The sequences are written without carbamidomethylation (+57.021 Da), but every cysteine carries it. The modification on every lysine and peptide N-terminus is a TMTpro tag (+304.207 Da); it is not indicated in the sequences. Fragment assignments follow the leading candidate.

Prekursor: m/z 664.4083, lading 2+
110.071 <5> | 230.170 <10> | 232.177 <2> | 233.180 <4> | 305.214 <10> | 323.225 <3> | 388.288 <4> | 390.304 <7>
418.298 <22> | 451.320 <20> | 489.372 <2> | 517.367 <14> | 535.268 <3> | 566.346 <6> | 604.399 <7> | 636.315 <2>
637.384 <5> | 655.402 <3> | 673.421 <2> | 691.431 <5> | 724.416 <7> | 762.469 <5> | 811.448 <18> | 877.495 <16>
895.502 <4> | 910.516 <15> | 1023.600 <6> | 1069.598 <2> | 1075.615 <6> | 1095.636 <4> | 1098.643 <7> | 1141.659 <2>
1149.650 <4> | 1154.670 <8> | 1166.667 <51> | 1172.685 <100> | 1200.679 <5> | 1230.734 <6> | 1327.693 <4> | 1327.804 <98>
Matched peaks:
ion	m/z
prec	1327.80
b1	418.30
y1	451.32
y5	811.45
b6	877.50
y6	910.52
b2	517.37
cleaved tag	305.21
y4	724.42
a1	390.30
b3	604.40
y2	566.35
y3	637.38
b5	762.47
b4	691.43
prec-H2O^2	655.40
b4-H2O	673.42
a2	489.37
Possible identities:
* LVSSADK (almost certain, 99%)
PTMs: only the fixed ones; Molecular formula: C46[13C]14H104N10[15N]4O18; Calculated monoisotopic mass: 1326.8004 Da; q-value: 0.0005; Species: Rattus norvegicus

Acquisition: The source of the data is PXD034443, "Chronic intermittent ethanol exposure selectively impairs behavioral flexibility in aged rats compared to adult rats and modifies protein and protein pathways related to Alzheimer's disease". Sample source (organism): Rattus norvegicus. Conditions of this sample: material: hippocampus; time: young adult (8 weeks old at start); tmt mix: ethanol gavage and water gavage rats; fraction: 8. Proteins were proteolysed with trypsin. Instrument | Q Exactive HF.